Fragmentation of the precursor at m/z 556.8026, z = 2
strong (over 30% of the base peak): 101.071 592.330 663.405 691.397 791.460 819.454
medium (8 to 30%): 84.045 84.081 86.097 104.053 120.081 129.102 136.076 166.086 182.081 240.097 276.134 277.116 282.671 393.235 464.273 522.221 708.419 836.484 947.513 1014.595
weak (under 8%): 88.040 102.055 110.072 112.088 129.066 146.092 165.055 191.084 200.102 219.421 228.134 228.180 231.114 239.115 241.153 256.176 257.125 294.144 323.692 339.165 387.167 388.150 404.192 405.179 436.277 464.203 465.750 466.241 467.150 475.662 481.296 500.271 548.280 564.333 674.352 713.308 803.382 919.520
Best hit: RVHAQVQQF
Confidence in the match: secure
Modifications: none | Elemental formula: C49H77N17O13 | Explained intensity: 72% | Backbone bonds with an ion: 7 of 8 | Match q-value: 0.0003 | From protein: WASH complex subunit 5 (WASHC5, Q12768) | Position in protein: 336-344 | Observed mass: 1111.591 Da | Order not shown by the fragments: R1-V2
Labelled peaks: 592.330 is b5, 819.454 is b7, 691.397 is b6, 663.405 is a6, 791.460 is a7, 101.071 is Q immonium, 276.134 is y2-H2O, 277.116 is y2-NH3, 84.045 is Q-NH3 immonium, 393.235 is b3, 464.273 is b4, 947.513 is b8, 166.086 is y1, 120.081 is F immonium, 404.192 is y3-H2O, 294.144 is y2, 110.072 is H immonium, 228.134 is internal QV, 405.179 is y3-NH3, 257.125 is internal QQ, 436.277 is a4, 256.176 is b2, 465.750 is b8-NH3++, 919.520 is a8, 564.333 is a5, 200.102 is internal AQ, 228.180 is a2, 112.088 is R-NH3 immonium

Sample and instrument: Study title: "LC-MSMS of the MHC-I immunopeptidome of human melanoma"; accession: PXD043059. The sample originates from Homo sapiens. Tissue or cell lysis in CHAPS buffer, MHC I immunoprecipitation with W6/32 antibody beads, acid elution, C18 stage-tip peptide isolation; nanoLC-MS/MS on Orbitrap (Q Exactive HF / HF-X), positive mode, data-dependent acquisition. No enzymatic digestion preceded the measurement of these peptides.